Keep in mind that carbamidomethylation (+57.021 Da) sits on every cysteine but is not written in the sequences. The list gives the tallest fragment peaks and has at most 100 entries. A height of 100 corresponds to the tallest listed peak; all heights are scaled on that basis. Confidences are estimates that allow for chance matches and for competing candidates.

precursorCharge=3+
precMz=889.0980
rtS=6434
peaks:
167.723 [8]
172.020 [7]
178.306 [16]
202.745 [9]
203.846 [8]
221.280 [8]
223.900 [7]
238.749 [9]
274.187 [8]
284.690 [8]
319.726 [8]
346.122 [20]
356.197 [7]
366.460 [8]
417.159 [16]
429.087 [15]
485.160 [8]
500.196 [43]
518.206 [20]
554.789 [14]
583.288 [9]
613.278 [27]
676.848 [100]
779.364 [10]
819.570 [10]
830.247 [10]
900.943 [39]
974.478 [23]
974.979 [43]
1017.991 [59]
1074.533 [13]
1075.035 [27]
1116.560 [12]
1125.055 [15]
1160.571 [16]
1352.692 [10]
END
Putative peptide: [+27.9949]-STEATLSFGYLDPFPPEERPEVR [40%]
Neutral mass: 2664.272 Da
Assigned peaks: 274.187 -> y2, 554.789 -> y9^2, 1352.692 -> y11, 676.848 -> y11^2, 900.943 -> y15^2, 974.478 -> y16^2, 1017.991 -> y17^2, 1074.533 -> y18^2, 1125.055 -> y19^2, 1160.571 -> y20^2, 346.122 -> b3, 417.159 -> b4, 518.206 -> b5, 500.196 -> b5-18, 613.278 -> b6-18, 974.979 -> y16^2+i, 1075.035 -> y18^2+i

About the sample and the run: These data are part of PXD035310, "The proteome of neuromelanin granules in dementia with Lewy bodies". Sample: Homo sapiens. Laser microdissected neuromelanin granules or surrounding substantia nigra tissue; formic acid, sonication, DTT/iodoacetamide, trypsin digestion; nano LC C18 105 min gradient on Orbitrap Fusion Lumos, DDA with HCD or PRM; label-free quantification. Protease: trypsin. Instrument = Orbitrap Fusion Lumos; fragmentation = HCD.